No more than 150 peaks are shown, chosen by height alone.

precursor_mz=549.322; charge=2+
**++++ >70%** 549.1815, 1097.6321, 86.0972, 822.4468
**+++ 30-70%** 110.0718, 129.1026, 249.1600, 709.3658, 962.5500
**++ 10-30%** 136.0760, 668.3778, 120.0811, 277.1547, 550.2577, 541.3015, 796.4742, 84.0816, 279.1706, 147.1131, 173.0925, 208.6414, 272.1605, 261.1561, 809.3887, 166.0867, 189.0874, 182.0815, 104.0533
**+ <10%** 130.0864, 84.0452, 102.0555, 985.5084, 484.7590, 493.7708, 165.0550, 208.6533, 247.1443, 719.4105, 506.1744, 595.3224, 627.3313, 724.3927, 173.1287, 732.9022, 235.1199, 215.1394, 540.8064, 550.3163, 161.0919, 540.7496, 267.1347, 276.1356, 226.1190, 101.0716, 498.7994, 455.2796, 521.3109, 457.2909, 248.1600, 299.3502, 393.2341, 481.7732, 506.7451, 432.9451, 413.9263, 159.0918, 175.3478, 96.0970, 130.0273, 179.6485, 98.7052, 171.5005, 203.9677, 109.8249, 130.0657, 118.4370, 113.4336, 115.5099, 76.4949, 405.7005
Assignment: TSLKFFLNK
Estimated probability: 99%
PTMs: none
Formula: C53H84N12O13
Monoisotopic mass: 1096.6281 Da
Explained intensity: 34%
Bonds covered: 7 of 8
From protein: Rho-related BTB domain-containing protein 3 (RHOBTB3, O94955)
Taxon: Homo sapiens
Neutral mass: 1096.629 Da
Fragment assignments: 84.0816: immonium K-NH3 | 86.0972: immonium L/I | 120.0811: immonium F | 129.1026: y1-H2O | 130.0864: y1-NH3 | 147.1131: y1 | 161.0919: a2 | 189.0874: b2 | 261.1561: y2 | 455.2796: y7^2+ | 498.7994: y8^2+ | 521.3109: y4 | 540.8064: prec-NH3^2+ | 668.3778: y5 | 796.4742: y6 | 1097.6321: prec

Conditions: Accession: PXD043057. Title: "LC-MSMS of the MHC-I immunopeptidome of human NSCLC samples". This sample is of Homo sapiens origin. Sample conditions: material: lung tumor tissue; clinical group: non-small cell lung carcinoma; extract: MHC class I immunoprecipitation (W6/32), eluted peptides. Digestion: none; peptides measured without protease treatment. Instrument used: orbitrap.